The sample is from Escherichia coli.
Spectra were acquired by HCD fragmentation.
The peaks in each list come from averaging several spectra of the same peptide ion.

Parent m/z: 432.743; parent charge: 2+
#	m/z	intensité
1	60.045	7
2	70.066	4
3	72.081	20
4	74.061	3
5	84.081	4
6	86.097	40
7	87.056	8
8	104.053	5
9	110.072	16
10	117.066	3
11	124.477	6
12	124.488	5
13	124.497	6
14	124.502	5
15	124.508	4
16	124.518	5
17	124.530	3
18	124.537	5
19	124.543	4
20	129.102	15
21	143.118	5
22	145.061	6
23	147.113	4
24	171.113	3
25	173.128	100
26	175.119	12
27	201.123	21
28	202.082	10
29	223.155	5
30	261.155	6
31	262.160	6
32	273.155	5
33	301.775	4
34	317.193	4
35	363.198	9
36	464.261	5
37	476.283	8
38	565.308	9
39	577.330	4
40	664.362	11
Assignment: SLSTLTSR (0.99)
Formula: C35H65N11O14
Monoisotopic mass: 863.4712 Da
Matched intensity: 53%
Backbone bonds with an ion: 5 of 7
Species: Escherichia coli
Residues whose order the peaks leave open: S1-L2, T6-S7
Peaks accounted for: 60.045 is a1 | 74.061 is imm(T) | 86.097 is imm(L/I) | 173.128 is a2 | 175.119 is y1 | 201.123 is b2 | 363.198 is y3 | 476.283 is y4 | 577.330 is y5 | 664.362 is y6